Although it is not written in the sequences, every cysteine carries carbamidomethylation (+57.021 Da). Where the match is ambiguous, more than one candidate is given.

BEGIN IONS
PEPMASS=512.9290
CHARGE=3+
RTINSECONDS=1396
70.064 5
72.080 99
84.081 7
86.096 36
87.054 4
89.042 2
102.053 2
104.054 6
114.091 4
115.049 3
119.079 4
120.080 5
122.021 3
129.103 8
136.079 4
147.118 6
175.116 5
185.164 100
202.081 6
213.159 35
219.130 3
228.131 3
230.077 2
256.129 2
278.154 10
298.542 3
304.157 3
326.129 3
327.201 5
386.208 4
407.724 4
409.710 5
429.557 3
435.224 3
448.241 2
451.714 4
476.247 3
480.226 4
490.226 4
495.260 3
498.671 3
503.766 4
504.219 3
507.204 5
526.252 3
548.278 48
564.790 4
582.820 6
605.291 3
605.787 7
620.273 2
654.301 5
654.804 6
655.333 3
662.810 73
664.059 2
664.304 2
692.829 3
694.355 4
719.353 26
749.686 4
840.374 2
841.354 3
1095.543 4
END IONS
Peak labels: {"P immonium": 70.064, "V immonium": 72.080, "K-NH3 immonium": 84.081, "L/I immonium": 86.096, "N immonium": 87.054, "E immonium": 102.053, "M immonium": 104.054, "y1-H2O": 129.103, "a2": 185.164, "int(ND-CO)": 202.081, "b2": 213.159, "int(IN)": 228.131, "int(ND)": 230.077, "y2": 278.154, "b3": 327.201, "int(PSYK)": 476.247, "y9++": 548.278, "int(PSYKE)": 605.291, "y10++": 605.787, "y11-NH3++": 654.301, "y11-NH3++ M+1": 654.804, "y11++": 662.810, "y12++": 719.353, "y9": 1095.543}
Possible peptides:
* VINDPSYKENVMK (90%)
Formula: C67H109N17O22S
Calculated monoisotopic mass: 1535.7654 Da
Error: -0.1 ppm
Share of listed intensity explained: 78%
Bond coverage: 5 of 12
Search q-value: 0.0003
Neutral mass: 1535.765 Da
Residues whose order the peaks leave open: P5-V11, M12-K13

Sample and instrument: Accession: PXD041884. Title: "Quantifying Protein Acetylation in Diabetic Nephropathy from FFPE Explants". The biological material was derived from Homo sapiens. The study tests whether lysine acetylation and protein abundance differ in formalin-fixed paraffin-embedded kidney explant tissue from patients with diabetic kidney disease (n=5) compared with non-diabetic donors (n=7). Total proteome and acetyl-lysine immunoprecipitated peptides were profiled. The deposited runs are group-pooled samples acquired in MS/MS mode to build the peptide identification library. Sample conditions: material: kidney explant tissue (formalin-fixed paraffin-embedded); clinical group: non-diabetic control. Protease used: trypsin. Fragmentation: CID; instrument: 6550 iFunnel Q-TOF LC/MS.